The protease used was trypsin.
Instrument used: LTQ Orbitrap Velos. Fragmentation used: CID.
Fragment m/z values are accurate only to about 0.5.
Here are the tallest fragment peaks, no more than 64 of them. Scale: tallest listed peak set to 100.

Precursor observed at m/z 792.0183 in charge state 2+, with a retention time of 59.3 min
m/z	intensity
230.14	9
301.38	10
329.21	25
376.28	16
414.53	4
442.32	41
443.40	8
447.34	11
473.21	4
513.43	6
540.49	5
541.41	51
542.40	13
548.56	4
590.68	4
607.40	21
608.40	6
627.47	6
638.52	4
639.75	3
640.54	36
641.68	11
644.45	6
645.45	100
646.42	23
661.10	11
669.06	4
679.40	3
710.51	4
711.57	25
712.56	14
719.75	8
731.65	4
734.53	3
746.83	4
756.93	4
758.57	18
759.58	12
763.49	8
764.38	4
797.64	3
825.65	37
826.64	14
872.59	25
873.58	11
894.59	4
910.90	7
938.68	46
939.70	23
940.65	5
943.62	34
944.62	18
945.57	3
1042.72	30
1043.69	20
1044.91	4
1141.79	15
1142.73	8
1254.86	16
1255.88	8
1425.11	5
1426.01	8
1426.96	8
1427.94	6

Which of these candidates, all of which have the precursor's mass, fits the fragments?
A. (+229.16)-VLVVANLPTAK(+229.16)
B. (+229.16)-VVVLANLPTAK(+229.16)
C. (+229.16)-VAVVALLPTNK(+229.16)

Select A ((+229.16)-VLVVANLPTAK(+229.16)).

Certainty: 99%
Assignments: 645.45 [y(4)]; 541.41 [b(3)]; 938.68 [b(7)]; 442.32 [b(2)]; 825.65 [b(6)]; 640.54 [b(4)]; 943.62 [y(7)]; 1042.72 [y(8)]; 329.21 [b(1)]; 711.57 [b(5)]; 872.59 [y(6)]; 646.42 [y(4) M+1]; 939.70 [b(7) M+1]; 1043.69 [y(8) M+1]; 944.62 [y(7) M+1]; 758.57 [y(5)]; 376.28 [y(1)]; 1254.86 [y(10)]; 1141.79 [y(9)]; 712.56 [b(5) M+1]; 826.64 [b(6) M+1]; 542.40 [b(3) M+1]; 641.68 [b(4) M+1]; 447.34 [y(2)]; 873.58 [y(6) M+1]; 301.38 [a(1)]; 443.40 [b(2) M+1]; 1142.73 [y(9) M+1]; 1255.88 [y(10) M+1]; 513.43 [a(3)]; 627.47 [y(4)-18]; 548.56 [y(3)]; 414.53 [a(2)]; 797.64 [a(6)]